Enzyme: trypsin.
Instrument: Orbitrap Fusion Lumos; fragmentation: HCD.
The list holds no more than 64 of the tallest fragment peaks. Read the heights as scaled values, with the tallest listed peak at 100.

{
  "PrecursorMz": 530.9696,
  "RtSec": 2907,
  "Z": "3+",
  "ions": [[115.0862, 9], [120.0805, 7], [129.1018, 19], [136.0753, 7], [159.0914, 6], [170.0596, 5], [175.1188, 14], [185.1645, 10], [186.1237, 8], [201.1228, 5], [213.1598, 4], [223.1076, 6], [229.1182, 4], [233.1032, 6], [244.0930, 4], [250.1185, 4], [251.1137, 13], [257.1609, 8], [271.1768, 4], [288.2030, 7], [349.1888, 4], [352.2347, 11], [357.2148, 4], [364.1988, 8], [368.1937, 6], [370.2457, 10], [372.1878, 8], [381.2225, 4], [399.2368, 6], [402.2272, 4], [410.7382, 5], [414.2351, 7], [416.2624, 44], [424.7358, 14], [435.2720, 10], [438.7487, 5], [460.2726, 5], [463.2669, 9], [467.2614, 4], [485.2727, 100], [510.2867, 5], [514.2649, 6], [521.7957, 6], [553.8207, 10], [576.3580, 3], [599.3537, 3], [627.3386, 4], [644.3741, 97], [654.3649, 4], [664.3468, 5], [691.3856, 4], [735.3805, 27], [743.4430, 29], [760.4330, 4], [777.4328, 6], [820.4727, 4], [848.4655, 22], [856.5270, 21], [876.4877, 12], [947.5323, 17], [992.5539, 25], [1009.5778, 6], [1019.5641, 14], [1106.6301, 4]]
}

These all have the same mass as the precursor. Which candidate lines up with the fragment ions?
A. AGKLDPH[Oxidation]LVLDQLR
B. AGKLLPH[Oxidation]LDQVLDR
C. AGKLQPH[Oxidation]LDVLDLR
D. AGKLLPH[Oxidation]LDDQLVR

Which one? A, AGKLDPH[Oxidation]LVLDQLR. Counting the matched b and y ions gives 18 for A, 4 for B, 5 for C and 4 for D.

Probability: 0.85
Identified fragments:
- b3-H2O++, 120.08
- y1, 175.12
- internal LV-CO, 185.16
- internal GK, 186.12
- internal LD-CO, 201.12
- internal LV, 213.16
- internal LD, 229.12
- internal DQ, 244.09
- internal PH[Oxidation], 251.11
- b3, 257.16
- y2-NH3, 271.18
- y2, 288.20
- b4-H2O, 352.23
- internal KLD, 357.21
- internal PH[Oxidation]L, 364.20
- b7++, 368.19
- b4, 370.25
- y3-NH3, 399.24
- internal GKLD, 414.24
- y3, 416.26
- b8++, 424.74
- internal PH[Oxidation]LV, 463.27
- b5-H2O, 467.26
- b5, 485.27
- y4-NH3, 514.26
- y9++, 553.82
- y5, 644.37
- b7, 735.38
- y6, 743.44
- y13++, 760.43
- a8, 820.47
- b8, 848.47
- y7, 856.53
- b9, 947.53
- y8-NH3, 992.55
- y8, 1009.58
- y9, 1106.63